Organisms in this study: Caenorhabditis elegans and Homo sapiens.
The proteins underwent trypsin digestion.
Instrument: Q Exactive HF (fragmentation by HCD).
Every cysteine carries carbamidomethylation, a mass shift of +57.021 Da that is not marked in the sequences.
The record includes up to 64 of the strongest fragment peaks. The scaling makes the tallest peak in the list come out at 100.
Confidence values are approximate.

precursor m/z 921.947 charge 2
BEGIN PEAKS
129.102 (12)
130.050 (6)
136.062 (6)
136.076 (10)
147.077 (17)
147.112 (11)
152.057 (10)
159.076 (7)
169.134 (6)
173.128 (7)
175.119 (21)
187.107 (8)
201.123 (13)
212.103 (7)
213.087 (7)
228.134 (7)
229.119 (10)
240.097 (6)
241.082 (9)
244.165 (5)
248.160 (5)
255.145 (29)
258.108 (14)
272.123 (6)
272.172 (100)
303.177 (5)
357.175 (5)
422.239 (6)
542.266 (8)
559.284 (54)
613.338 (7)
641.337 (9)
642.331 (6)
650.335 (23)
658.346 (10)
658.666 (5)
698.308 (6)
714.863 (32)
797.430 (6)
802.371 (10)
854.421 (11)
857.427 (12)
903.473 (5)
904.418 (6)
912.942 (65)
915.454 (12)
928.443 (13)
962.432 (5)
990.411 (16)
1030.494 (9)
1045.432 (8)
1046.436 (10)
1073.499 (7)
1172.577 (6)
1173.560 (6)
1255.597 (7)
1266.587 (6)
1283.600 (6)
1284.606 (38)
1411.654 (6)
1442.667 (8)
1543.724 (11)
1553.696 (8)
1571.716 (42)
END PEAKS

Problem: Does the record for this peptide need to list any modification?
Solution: Nope.

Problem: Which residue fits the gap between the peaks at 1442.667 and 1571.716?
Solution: Observed difference: 129.049. Matching residue: glutamate (E). Residue mass: 129.043.

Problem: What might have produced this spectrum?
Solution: EVADELRDIGADSAEPR (99%)

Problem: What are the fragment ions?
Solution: 159.076 -> internal SA, 175.119 -> y1, 201.123 -> a2, 229.119 -> b2, 255.145 -> y2-NH3, 272.172 -> y2, 357.175 -> internal DIGA, 542.266 -> y5-NH3, 559.284 -> y5, 641.337 -> y12-H2O++, 650.335 -> y12++, 714.863 -> y13++, 802.371 -> y8, 857.427 -> y16++, 912.942 -> precursor-H2O++, 915.454 -> y9, 928.443 -> b8, 1030.494 -> y10, 1266.587 -> b12-H2O, 1284.606 -> b12, 1442.667 -> b14, 1543.724 -> y14, 1553.696 -> b15-H2O, 1571.716 -> b15

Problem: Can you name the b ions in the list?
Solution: b2, b8, b12, b14 and b15.

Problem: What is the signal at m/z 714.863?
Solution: m/z 714.863 is assigned as y13++, that is, the last 13 residues (ELRDIGADSAEPR), charge 2+.

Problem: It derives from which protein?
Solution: ABC transporter domain-containing protein (abcf-1, Q19554, Caenorhabditis elegans), residues 190 to 206.

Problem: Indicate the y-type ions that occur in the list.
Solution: y1, y2, y5, y8, y9, y10, y12, y13, y14 and y16.